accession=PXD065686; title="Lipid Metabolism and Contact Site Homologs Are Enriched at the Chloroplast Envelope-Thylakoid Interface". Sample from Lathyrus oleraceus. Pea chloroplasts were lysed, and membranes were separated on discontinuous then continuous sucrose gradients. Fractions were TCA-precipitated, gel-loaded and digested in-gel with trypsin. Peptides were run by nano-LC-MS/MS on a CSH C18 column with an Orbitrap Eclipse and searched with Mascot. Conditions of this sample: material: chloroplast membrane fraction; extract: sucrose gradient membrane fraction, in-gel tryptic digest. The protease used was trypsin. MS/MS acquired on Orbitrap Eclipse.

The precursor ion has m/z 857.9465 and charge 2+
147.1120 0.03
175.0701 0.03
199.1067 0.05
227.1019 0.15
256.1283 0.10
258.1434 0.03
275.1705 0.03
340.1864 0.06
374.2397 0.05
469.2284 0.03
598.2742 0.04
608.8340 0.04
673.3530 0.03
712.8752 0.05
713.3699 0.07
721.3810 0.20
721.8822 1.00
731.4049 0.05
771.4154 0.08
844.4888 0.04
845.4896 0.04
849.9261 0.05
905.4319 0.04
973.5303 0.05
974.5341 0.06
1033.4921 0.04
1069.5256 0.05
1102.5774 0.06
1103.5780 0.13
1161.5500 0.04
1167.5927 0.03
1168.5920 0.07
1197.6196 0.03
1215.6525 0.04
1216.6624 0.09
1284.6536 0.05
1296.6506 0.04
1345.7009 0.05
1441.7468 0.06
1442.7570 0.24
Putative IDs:
* SSVPEIEELNKDVQK: 0.99
Calculated monoisotopic mass: 1713.8785 Da; Precursor mass error: -0.0 ppm; Share of listed intensity explained: 29%; Cleavages seen: 10 of 14; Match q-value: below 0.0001; Precursor neutral mass: 1713.878 Da; Order not fixed by the main ion series: P4-E5, N10-D12
Identified fragments: 147.1120 is y1 | 175.0701 is b2 | 256.1283 is b3-H2O | 258.1434 is y2-NH3 | 275.1705 is y2 | 340.1864 is internal PEI | 374.2397 is y3 | 469.2284 is internal PEIE | 598.2742 is internal PEIEE | 712.8752 is y12-NH3 2+ | 721.3810 is y12 2+ | 731.4049 is y6 | 844.4888 is y7 | 845.4896 is y7 isotope | 973.5303 is y8 | 1102.5774 is y9 | 1215.6525 is y10 | 1441.7468 is y12